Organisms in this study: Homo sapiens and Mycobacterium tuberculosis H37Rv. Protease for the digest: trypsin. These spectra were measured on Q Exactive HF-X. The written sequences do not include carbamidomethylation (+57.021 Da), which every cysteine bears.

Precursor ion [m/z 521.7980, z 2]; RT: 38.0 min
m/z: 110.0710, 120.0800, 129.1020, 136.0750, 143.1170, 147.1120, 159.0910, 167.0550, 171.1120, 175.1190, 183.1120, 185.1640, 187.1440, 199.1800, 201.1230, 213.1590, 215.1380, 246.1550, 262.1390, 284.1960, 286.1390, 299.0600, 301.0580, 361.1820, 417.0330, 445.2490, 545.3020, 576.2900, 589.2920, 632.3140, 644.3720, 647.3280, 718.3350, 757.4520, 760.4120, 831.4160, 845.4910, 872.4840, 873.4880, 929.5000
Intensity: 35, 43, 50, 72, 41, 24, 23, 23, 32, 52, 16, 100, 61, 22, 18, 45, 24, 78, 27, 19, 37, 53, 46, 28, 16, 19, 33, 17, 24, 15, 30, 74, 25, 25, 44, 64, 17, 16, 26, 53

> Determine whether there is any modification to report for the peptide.
None.

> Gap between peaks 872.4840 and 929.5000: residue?
Gap 57.0160: glycine (G), residue mass 57.0215.

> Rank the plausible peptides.
IGDLVEQIR, near certain

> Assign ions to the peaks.
m/z 175.1190: y1
m/z 545.3020: y4
m/z 644.3720: y5
m/z 757.4520: y6
m/z 872.4840: y7
m/z 929.5000: y8
m/z 171.1120: b2
m/z 286.1390: b3
m/z 143.1170: a2

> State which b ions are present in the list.
b2 and b3.

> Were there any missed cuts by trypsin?
No.

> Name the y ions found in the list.
y1, y4, y5, y6, y7 and y8.